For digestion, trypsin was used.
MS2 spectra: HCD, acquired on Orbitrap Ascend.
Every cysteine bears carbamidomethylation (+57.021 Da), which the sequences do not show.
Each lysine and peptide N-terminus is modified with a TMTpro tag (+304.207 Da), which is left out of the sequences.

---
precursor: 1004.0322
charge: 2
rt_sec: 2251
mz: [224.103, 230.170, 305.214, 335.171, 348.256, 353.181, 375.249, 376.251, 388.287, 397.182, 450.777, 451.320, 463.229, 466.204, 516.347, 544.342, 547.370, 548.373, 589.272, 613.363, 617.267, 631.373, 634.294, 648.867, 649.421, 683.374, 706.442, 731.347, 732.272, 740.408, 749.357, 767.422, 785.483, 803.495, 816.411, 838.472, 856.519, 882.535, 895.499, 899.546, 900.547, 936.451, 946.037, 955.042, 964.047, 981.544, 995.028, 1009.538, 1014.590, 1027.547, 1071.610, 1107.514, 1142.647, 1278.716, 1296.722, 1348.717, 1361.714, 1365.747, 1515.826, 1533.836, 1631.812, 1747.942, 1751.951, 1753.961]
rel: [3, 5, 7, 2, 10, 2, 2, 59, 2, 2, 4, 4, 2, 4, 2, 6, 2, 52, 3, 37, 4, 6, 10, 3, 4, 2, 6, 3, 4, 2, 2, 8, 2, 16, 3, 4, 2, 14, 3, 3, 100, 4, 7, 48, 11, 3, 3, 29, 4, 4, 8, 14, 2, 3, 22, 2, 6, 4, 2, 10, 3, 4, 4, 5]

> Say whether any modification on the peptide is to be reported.
Yes. Modification list: phosphorylation on S4.

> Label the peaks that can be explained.
ion	m/z
tag ion	305.214
a1	348.256
internal PPGT	353.181
b1	376.251
internal PGAGN	397.182
y1	451.320
a3	516.347
b3	544.342
y2	548.373
b4-H3PO4	613.363
y11²⁺	648.867
y3	649.421
y12-H3PO4²⁺	683.374
y4	706.442
y14-H3PO4²⁺	767.422
y5-H2O	785.483
y5	803.495
y14²⁺	816.411
b7-H3PO4	838.472
y6-H2O	882.535
b8-H3PO4	895.499
y6	900.547
b7	936.451
parent-H3PO4²⁺	955.042
parent-H2O²⁺	995.028
b9-H3PO4	1009.538
y7	1014.590
y8	1071.610
b9	1107.514
y9	1142.647
y11-H2O	1278.716
y11	1296.722
b13-H3PO4	1361.714
y12-H3PO4	1365.747
y14-H3PO4	1533.836
y14	1631.812

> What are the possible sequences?
APAS[Phospho]PGAGNPPGTPK (secure)

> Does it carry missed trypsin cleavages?
There are none.

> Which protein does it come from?
Zinc finger protein 608 (ZNF608, Q9ULD9), residues 624 to 638.